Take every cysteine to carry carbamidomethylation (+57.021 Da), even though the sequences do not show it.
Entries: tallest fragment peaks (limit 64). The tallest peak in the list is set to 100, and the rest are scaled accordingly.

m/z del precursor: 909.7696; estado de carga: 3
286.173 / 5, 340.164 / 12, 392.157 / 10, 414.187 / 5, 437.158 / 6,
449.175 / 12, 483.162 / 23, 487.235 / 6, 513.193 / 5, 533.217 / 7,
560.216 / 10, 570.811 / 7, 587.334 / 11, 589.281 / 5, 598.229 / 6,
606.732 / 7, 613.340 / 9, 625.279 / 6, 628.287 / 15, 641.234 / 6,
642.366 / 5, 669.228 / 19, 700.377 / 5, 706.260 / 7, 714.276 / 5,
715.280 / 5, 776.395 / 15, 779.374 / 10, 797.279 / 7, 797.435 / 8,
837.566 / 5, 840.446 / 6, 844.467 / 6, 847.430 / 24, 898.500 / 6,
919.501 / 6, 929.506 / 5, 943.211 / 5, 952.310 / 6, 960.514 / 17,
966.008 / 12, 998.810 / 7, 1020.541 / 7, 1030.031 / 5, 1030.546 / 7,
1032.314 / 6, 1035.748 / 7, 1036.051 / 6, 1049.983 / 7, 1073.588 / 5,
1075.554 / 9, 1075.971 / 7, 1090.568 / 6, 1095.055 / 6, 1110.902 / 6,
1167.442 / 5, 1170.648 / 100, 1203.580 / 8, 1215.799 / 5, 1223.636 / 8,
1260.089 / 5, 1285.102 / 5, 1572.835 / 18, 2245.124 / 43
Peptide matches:
#1 [Gln->pyro-Glu]-QPGGCGEQNMIGMTLPLIATHYLDK [probable]
Formula: C118H187N31O37S3
Monoisotopic mass: 2726.2866 Da
Explained intensity: 48%
Bonds covered: 11 of 24
Source protein: Complement C3 isoform X1 (LOC106564830, A0A1S3L7F1)
Measured neutral mass: 2726.287 Da
Fragment assignments:
286.173 / 5 <internal IAT>, 340.164 / 12 <none>, 392.157 / 10 <none>, 414.187 / 5 <none>, 437.158 / 6 <none>,
449.175 / 12 <none>, 483.162 / 23 <b5>, 487.235 / 6 <none>, 513.193 / 5 <none>, 533.217 / 7 <none>,
560.216 / 10 <none>, 570.811 / 7 <none>, 587.334 / 11 <none>, 589.281 / 5 <none>, 598.229 / 6 <none>,
606.732 / 7 <none>, 613.340 / 9 <none>, 625.279 / 6 <none>, 628.287 / 15 <none>, 641.234 / 6 <a7>,
642.366 / 5 <y11 2+>, 669.228 / 19 <b7>, 700.377 / 5 <none>, 706.260 / 7 <none>, 714.276 / 5 <none>,
715.280 / 5 <none>, 776.395 / 15 <y6>, 779.374 / 10 <none>, 797.279 / 7 <b8>, 797.435 / 8 <none>,
837.566 / 5 <none>, 840.446 / 6 <none>, 844.467 / 6 <none>, 847.430 / 24 <y7>, 898.500 / 6 <none>,
919.501 / 6 <none>, 929.506 / 5 <none>, 943.211 / 5 <none>, 952.310 / 6 <none>, 960.514 / 17 <y8>,
966.008 / 12 <y17 2+>, 998.810 / 7 <none>, 1020.541 / 7 <none>, 1030.031 / 5 <y18 2+>, 1030.546 / 7 <none>,
1032.314 / 6 <none>, 1035.748 / 7 <none>, 1036.051 / 6 <none>, 1049.983 / 7 <none>, 1073.588 / 5 <y9>,
1075.554 / 9 <none>, 1075.971 / 7 <none>, 1090.568 / 6 <none>, 1095.055 / 6 <none>, 1110.902 / 6 <none>,
1167.442 / 5 <none>, 1170.648 / 100 <y10>, 1203.580 / 8 <none>, 1215.799 / 5 <none>, 1223.636 / 8 <none>,
1260.089 / 5 <y23 2+>, 1285.102 / 5 <none>, 1572.835 / 18 <y14>, 2245.124 / 43 <y20>

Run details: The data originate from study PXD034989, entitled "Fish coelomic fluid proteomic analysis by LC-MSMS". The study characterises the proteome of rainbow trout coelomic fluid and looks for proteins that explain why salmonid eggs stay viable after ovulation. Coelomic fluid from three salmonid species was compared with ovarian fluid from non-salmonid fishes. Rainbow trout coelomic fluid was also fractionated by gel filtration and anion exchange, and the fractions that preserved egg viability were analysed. For digestion, trypsin was used. The data come from timsTOF Pro.